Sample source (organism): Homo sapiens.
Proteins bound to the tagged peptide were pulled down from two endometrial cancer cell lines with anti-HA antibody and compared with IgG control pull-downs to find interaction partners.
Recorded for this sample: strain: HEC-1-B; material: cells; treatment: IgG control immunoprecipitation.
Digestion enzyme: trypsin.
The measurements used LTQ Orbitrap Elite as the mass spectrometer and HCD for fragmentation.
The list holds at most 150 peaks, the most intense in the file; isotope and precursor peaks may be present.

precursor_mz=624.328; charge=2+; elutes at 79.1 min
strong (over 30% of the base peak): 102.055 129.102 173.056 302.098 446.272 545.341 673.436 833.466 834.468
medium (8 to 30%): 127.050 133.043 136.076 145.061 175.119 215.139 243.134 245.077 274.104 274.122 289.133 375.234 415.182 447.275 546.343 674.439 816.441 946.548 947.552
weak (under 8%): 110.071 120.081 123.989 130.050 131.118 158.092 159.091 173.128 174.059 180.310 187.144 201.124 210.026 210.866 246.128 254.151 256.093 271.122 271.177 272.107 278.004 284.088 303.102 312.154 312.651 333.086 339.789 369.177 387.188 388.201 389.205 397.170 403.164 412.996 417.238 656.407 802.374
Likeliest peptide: GDELC[Carbamidomethyl]KVASLR
Conf.: very high
Not ruled out: none in contention
Mods: carbamidomethylation on C5
Protein match: Albumin (ALB, P02769)
Residues: 95-105
Species: Bos taurus
Order not shown by the fragments: G1-D2, S9-L10
Fragment ions:
mz,ion
102.055,E immonium
133.043,C(cam) immonium
145.061,a2
158.092,y1-NH3
173.056,b2
173.128,int(SL-CO)
174.059,b2 isotope
175.119,y1
201.124,int(SL)
215.139,int(EL-CO)
243.134,int(EL)
245.077,int(DE)
246.128,int(LC[Carbamidomethyl]-CO)
271.177,y2-NH3
274.104,a3
274.122,int(LC[Carbamidomethyl])
284.088,b3-H2O
289.133,int(C[Carbamidomethyl]K)
302.098,b3
303.102,b3 isotope
375.234,y3
387.188,a4
388.201,int(C[Carbamidomethyl]KV)
389.205,int(C[Carbamidomethyl]KV) isotope
397.170,b4-H2O
403.164,int(ELC[Carbamidomethyl])
415.182,b4
417.238,y7^2
446.272,y4
447.275,y4 isotope
545.341,y5
546.343,y5 isotope
656.407,y6-NH3
673.436,y6
674.439,y6 isotope
802.374,b7
816.441,y7-NH3
833.466,y7
834.468,y7 isotope
946.548,y8
947.552,y8 isotope